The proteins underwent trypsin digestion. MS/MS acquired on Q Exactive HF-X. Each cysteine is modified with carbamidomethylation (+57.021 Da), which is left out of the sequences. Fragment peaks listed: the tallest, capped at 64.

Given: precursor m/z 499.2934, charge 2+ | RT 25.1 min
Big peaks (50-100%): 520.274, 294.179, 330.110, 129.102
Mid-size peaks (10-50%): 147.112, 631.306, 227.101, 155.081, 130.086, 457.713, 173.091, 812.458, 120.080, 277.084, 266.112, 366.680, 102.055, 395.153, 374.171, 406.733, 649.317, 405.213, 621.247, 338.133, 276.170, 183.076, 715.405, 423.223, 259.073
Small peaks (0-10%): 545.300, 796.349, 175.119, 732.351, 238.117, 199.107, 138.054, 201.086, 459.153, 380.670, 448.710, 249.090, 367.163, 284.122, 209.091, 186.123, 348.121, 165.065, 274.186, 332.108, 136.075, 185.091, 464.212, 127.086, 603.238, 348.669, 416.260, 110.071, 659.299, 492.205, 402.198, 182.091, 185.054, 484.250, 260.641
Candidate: GKPGIEALGR (0.90)
Mods: none | Formula: C43H76N14O13 | Theoretical neutral mass: 996.5716 Da | Precursor error: +0.6 ppm | Backbone bonds with an ion: 5 of 9 | Residues whose order the peaks leave open: G1-K2, G4-I5, A7-G9
Fragment assignments: y1 175.119, y4 416.260, y5 545.300, y7 715.405, y8 812.458, y8^2 406.733, b2 186.123, immonium E 102.055